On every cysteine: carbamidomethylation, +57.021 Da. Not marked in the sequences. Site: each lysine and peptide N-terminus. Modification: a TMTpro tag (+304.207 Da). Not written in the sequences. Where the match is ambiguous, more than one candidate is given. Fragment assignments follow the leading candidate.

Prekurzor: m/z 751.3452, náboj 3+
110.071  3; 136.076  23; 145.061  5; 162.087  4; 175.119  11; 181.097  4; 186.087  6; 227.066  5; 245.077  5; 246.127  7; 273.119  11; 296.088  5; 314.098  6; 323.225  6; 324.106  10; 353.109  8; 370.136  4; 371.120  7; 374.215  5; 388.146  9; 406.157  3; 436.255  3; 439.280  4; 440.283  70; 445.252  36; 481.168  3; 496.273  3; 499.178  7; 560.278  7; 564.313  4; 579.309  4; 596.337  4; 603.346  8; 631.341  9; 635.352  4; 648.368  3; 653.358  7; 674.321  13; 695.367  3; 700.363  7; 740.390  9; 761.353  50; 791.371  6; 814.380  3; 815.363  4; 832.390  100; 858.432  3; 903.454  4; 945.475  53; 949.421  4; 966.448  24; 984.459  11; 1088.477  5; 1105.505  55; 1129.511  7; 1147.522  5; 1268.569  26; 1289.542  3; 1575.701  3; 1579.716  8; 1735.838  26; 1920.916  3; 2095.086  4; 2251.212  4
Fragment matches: y(9) (832.390), y(11) (1105.505), y(10) (945.475), y(8) (761.353), y(5) (445.252), y(12) (1268.569), b(6)-H2O (966.448), Y immonium (136.076), y(7) (674.321), y(1) (175.119), b(6) (984.459), int(SGQ) (273.119), int(DSGQ) (388.146), y(6) (560.278), b(7)-H2O (1129.511), int(GQ) (186.087), int(SG) (145.061), y(4) (374.215), b(7) (1147.522), y(11)-NH3 (1088.477), y(9)-NH3 (815.363), y(9)-H2O (814.380), b(8)-H2O (1289.542)
Hits:
  EDSGQYYCIASNDAGAAR, 0.99
Chemical formula: C87[13C]7H143N25[15N]2O35S
Calculated mass: 2251.0136 Da
Bonds covered: 10 of 17
Protein match: Junctional adhesion molecule C (Jam3, Q68FQ2)
Location: 212-229
Observed mass: 2251.014 Da
Order taken from the database: E1-Y6, G15-A17

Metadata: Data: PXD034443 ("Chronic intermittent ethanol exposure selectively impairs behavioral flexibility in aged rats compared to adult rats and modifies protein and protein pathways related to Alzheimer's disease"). Material from Rattus norvegicus was analysed. Experimental condition: material: hippocampus; time: young adult (8 weeks old at start); tmt mix: ethanol gavage and water gavage rats; fraction: 15. The proteins had been digested by trypsin. Instrument | Q Exactive HF.